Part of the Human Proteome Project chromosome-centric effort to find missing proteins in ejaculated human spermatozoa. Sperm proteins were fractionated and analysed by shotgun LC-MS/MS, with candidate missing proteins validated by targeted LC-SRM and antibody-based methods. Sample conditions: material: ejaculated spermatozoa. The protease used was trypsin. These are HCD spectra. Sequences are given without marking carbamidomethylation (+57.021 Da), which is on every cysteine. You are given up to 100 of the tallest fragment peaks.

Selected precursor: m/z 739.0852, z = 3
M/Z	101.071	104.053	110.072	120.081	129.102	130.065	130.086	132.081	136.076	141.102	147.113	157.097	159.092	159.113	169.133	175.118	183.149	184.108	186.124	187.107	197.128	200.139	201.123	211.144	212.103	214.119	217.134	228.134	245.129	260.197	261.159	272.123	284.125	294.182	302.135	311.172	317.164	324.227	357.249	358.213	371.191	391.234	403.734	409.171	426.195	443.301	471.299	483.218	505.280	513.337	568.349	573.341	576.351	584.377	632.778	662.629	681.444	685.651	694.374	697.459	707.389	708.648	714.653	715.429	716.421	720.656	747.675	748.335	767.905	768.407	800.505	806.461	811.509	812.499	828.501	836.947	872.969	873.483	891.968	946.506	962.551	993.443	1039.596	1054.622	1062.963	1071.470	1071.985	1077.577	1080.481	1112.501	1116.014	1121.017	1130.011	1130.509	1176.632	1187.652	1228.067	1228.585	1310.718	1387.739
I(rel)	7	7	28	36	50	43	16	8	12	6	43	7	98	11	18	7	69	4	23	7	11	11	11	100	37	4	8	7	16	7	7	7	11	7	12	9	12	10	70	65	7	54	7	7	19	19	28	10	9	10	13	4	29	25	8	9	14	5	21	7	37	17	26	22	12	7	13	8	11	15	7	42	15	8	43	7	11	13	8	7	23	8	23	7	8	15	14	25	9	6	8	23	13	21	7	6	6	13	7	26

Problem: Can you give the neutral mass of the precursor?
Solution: Applying (m/z − 1.00728) × 3 yields 2214.234 Da.

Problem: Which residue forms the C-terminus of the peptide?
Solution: Lysine (K)

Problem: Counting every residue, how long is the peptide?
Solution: The peptide has 20 residues.

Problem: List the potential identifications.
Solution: IPIFPLFPNVDGVVMGKPFK [0.99]

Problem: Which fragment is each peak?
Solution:
m/z 104.05: imm. M
m/z 120.08: imm. F
m/z 129.10: y1-H2O
m/z 130.09: y1-NH3
m/z 147.11: y1
m/z 183.15: a2
m/z 211.14: b2
m/z 272.12: internal VDG
m/z 294.18: y2
m/z 311.17: internal PNV
m/z 317.16: internal MGK
m/z 324.23: b3
m/z 358.21: internal PIF
m/z 371.19: internal VDGV
m/z 391.23: y3
m/z 403.73: y7++
m/z 426.20: internal PNVD
m/z 443.30: a4
m/z 471.30: b4
m/z 483.22: internal PNVDG
m/z 505.28: internal FPLF
m/z 568.35: b5
m/z 576.35: y5
m/z 681.44: b6
m/z 694.37: y13++
m/z 707.39: y6
m/z 767.91: y14++
m/z 768.41: y14++ M+1
m/z 800.51: a7
m/z 806.46: y7
m/z 828.50: b7
m/z 872.97: y16++
m/z 946.51: y17++
m/z 962.55: y9
m/z 1039.60: b9
m/z 1077.58: y10
m/z 1176.63: y11
m/z 1310.72: b12
m/z 1387.74: y13
Apparently also in the isolation window: LGIHSESCHGWILGEHGDSSVPVWSGVNIAGVPLK [z=5] - y2 260.20, y3 357.25, y5 513.34, y6 584.38, y7 697.46, y8 811.51, y11 1054.62